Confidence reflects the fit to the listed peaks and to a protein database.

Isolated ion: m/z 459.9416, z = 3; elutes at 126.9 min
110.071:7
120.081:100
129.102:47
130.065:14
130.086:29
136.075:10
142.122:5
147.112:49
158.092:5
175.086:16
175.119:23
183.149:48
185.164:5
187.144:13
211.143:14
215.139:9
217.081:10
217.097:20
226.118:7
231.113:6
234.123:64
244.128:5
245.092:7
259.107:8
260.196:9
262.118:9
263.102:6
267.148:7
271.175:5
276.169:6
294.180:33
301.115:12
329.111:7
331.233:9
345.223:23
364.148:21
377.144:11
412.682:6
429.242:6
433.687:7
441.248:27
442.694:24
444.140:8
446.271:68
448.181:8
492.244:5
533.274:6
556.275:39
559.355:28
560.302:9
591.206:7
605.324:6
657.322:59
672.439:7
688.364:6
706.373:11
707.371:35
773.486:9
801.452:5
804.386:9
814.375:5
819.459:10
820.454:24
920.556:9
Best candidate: ITDKFTLITGLR
Probability: 0.99
Modifications: none
Molecular formula: C63H108N16O18
Calculated monoisotopic mass: 1376.8028 Da
Precursor error: +0.2 ppm
Share of listed intensity explained: 31%
Backbone bonds with an ion: 8 of 11
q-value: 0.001
Precursor neutral mass: 1376.803 Da
Residues whose order the peaks leave open: I1-T2, D3-K4, G10-L11
Peaks accounted for: 175.119: y1 | 345.223: y3 | 446.271: y4 | 559.355: y5 | 672.439: y6 | 773.486: y7 | 920.556: y8 | 215.139: b2 | 605.324: b5 | 706.373: b6 | 819.459: b7 | 158.092: y1-NH3 | 271.175: y2-NH3 | 429.242: y4-NH3 | 688.364: b6-H2O | 801.452: b7-H2O | 187.144: a2 | 492.244: int TDKF | 120.081: Imm-F

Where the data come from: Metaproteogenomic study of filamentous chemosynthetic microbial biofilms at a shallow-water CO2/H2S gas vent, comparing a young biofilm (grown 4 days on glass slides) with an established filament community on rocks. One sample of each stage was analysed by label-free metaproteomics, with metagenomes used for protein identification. Experimental condition: organism: microbial mat metagenome (Epsilon- and Gammaproteobacteria); material: filamentous microbial biofilm; setting: shallow-water marine gas vent, about 3 m depth; extract: total protein, Laemmli buffer and urea, in-gel trypsin digest; method: label-free nanoLC-MS/MS, C18, Q Exactive HF, data-dependent acquisition. Protein digestion was performed with trypsin.